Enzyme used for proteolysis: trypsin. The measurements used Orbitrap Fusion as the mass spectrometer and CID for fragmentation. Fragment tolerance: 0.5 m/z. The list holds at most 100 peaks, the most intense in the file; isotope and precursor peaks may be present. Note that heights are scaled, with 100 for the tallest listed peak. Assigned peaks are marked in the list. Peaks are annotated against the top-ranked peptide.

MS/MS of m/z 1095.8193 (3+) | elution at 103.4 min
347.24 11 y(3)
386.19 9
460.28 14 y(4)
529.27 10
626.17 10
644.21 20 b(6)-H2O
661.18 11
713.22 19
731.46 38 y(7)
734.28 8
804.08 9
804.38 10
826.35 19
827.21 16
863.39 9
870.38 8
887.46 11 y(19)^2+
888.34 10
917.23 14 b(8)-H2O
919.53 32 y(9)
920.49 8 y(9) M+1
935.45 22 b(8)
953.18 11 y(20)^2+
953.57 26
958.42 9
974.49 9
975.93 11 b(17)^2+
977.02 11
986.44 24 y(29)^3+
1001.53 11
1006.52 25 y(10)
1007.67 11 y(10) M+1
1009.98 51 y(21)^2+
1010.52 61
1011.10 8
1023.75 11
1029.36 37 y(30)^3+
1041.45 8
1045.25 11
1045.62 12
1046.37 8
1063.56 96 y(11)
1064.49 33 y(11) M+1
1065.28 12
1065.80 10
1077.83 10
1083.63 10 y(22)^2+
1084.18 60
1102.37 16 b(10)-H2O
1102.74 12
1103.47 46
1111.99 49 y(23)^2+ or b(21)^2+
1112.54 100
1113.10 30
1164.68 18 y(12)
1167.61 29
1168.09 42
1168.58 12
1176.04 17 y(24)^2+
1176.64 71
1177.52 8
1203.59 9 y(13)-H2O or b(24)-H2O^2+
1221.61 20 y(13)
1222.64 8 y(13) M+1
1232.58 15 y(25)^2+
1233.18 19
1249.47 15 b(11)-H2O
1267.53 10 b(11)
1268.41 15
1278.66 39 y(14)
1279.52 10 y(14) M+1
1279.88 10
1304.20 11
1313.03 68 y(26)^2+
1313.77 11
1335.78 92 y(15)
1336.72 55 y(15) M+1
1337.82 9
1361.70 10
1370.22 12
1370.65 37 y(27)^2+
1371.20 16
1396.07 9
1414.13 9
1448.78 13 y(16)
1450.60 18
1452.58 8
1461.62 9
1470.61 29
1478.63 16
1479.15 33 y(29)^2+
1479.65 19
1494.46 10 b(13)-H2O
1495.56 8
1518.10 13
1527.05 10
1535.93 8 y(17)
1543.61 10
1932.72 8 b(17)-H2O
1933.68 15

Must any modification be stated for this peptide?
Yes. On the peptide: carbamidomethylation on C5 and carbamidomethylation on C7.

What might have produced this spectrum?
EAEGC(+57.02)DC(+57.02)LQGFNMTHSLGGGTGSGMGTLLISK
Probability correct: 99%

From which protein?
Tubulin beta chain (AB1Y20_011413, A0AB34ILT0), residues 123 to 154; number of other genes with the same peptide: 1.

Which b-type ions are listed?
b8, b11 and b17.

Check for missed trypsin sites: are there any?
Missed cleavages: none.